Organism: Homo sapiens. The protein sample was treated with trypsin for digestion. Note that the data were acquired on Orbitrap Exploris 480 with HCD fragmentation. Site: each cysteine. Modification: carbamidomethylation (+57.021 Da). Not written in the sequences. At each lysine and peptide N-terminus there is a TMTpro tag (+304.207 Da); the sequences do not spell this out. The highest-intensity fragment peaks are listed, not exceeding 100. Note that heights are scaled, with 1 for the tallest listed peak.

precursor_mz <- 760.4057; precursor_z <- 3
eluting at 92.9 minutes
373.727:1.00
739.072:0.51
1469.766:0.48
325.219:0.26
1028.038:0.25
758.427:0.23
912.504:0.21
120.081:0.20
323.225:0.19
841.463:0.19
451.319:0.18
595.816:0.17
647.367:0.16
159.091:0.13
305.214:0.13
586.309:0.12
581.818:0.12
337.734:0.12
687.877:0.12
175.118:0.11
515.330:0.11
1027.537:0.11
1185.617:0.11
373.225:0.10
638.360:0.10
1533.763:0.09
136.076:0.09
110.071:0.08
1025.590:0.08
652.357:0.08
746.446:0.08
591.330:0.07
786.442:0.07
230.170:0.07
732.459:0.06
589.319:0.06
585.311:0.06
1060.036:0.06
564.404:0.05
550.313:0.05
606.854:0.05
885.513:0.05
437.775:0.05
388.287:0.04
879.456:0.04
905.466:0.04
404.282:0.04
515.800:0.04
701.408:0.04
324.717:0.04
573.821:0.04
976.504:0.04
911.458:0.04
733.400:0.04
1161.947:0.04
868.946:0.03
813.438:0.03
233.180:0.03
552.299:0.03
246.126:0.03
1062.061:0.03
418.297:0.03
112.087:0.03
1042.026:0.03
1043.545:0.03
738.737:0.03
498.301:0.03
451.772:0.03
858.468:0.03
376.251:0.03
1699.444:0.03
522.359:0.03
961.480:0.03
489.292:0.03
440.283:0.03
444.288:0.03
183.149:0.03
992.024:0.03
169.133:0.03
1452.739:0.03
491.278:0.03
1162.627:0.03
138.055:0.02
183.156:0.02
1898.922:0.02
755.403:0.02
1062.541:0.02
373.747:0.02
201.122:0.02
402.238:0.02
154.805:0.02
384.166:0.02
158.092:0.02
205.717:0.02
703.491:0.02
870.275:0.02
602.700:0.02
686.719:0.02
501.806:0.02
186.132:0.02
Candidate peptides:
1. RLGN[+0.9840]GVQCLAM[+15.9949]GWGLLGR: 0.95
Mods: deamidation on N4 and oxidation on M11 | Molecular formula: C92[13C]7H164N28[15N]2O27S2 | Taxon: Homo sapiens | Observed mass: 2278.195 Da
Matched peaks:
m/z 112.087: imm R-NH3
m/z 158.092: y1-NH3
m/z 159.091: imm W
m/z 175.118: y1
m/z 305.214: tag ion
m/z 373.727: b4++
m/z 402.238: b5++
m/z 451.772: b6++
m/z 498.301: y5-NH3
m/z 515.330: y5
m/z 515.800: b7++
m/z 595.816: b8++
m/z 652.357: b9++
m/z 687.877: b10++
m/z 701.408: y6
m/z 739.072: precursor-CH4SO+++
m/z 746.446: b4
m/z 758.427: y7
m/z 786.442: b5-NH3
m/z 841.463: y8-CH4SO
m/z 885.513: b6-NH3
m/z 905.466: y8
m/z 911.458: b14++
m/z 912.504: y9-CH4SO
m/z 976.504: y9
m/z 1025.590: y10-CH4SO
m/z 1185.617: y11-CH4SO
m/z 1469.766: y14-CH4SO
m/z 1533.763: y14